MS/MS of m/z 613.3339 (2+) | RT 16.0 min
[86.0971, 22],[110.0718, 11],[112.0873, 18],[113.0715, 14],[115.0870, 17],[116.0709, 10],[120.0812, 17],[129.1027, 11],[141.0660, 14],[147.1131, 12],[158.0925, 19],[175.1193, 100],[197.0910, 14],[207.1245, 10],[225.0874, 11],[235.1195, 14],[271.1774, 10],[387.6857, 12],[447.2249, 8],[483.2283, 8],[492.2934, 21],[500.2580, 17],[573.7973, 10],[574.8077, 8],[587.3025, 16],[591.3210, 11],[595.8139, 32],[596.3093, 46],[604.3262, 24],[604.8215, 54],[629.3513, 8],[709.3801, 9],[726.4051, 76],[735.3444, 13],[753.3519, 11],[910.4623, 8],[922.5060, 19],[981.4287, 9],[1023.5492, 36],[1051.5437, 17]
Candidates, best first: {"(cam)-QTGRPHGFLR": "about even, 40%", "another sequence or form": "about even, 60%"}
Peak annotations:
m/z 175.1193: y1
m/z 726.4051: y6
m/z 604.8215: precursor-17^2
m/z 1023.5492: y9-17
m/z 604.3262: precursor-18^2
m/z 86.0971: immonium L/I
m/z 492.2934: y4
m/z 922.5060: y8-17
m/z 158.0925: a1
m/z 112.0873: immonium R-17
m/z 1051.5437: b9
m/z 500.2580: b4
m/z 120.0812: immonium F
m/z 235.1195: internal-PH
m/z 387.6857: b7-17^2
m/z 110.0718: immonium H
m/z 271.1774: y2-17
m/z 207.1245: internal-PH-28
m/z 709.3801: y6-17
m/z 483.2283: b4-17
m/z 629.3513: y5

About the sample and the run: Conditions of this sample: method: data-dependent acquisition. enzyme=trypsin. The fragments were produced by HCD.